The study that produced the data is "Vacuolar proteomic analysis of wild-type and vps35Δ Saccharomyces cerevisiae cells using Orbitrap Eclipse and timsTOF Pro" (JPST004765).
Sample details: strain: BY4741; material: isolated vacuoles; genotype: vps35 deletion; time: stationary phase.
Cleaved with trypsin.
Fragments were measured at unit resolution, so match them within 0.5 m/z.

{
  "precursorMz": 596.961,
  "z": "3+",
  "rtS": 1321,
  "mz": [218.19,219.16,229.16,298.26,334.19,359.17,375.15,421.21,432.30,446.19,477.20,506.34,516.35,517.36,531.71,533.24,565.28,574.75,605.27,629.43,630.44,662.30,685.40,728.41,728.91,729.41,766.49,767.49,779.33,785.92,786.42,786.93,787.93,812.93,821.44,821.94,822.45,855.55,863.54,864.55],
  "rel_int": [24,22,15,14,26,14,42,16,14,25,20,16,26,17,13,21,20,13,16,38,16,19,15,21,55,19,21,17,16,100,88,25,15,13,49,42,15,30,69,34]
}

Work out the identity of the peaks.
218.19: y2
334.19: b3
421.21: b4
432.30: y8^2
516.35: y5
565.28: a6
629.43: y6
630.44: y6 13C
728.41: y13^2
766.49: y7
779.33: b7
785.92: y14^2
821.44: y15^2
863.54: y8
864.55: y8 13C

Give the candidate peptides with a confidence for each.
FADSGDWFPHLLNAAK, 0.99